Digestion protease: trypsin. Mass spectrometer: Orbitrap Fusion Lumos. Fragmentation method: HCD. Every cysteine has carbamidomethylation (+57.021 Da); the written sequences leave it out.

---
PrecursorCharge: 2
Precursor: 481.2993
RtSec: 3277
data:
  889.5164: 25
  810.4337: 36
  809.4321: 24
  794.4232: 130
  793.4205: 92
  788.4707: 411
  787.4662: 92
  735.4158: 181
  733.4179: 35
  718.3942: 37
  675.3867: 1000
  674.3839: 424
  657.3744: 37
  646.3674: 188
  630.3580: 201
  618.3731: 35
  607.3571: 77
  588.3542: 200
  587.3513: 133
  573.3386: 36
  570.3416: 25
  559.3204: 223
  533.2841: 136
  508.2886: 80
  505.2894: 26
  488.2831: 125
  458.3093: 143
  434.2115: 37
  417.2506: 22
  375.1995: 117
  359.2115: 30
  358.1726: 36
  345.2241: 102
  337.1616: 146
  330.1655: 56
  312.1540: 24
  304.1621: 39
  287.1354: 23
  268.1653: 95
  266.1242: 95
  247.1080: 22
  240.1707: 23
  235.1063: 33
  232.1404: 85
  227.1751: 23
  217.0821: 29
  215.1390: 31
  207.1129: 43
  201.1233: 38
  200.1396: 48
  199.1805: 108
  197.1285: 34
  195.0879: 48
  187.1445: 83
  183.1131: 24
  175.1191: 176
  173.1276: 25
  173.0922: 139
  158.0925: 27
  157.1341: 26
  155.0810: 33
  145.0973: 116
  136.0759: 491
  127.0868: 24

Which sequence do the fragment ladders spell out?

For precursor m/z 481.2993 and charge 2+: neutral mass 960.584 Da.

y ladder as read from the C-terminus, with water plus a proton (19.018) as the base:
y1 175.1191: +156.1013 = R
y? 508.2886: +333.1695 = a gap, not read here
y? 607.3571: +99.0685 = V
y? 735.4158: +128.0587 = Q
From the end of the y ladder to the whole peptide (MH+): 226.18 = maybe L/I + L/I

b ions, from the N-terminus, starting at a proton (1.007):
b2 227.1751: +226.1678 = maybe L/I + L/I
b? 674.3839: +447.2088 = a gap, not read here
b? 787.4662: +113.0823 = L/I
From the final b ion to the whole peptide (MH+ minus water): 156.11 = R

Given the precursor mass, the b ion at 674.3839 and the y ion at 508.2886 break bonds that are 220.07 apart: a mass that would fit G + Y

So far the sequence reads [226.1678 Da]QV[220.07 Da]LR, with masses in place of the unread parts. Leu and Ile weigh the same, so both are written L.

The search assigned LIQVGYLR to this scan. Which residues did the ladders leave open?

Gap 226.1678 -> LI (226.168)
Gap 220.07 -> GY (220.085)
The whole peptide comes to 960.576 Da, against 960.584 measured.

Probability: 90%
Peak assignments: imm. Y (136.0759); y(1)-NH3+ (158.0925); y(1)+ (175.1191); a(2)+ (199.1805); b(2)+ (227.1751); y(4)+ (508.2886); y(5)+ (607.3571); b(6)+ (674.3839); y(6)-NH3+ (718.3942); y(6)+ (735.4158); b(7)+ (787.4662)
Probably co-isolated: GHAAPVLYAALAER, 3+, precursor 480.26. Ions: b(2)+ (195.0879); b(3)+ (266.1242); y(2)+ (304.1621); b(4)+ (337.1616); y(3)+ (375.1995); b(5)+ (434.2115); y(4)+ (488.2831); b(6)+ (533.2841); y(5)+ (559.3204); y(6)+ (630.3580); b(7)+ (646.3674); y(7)+ (793.4205); b(8)+ (809.4321)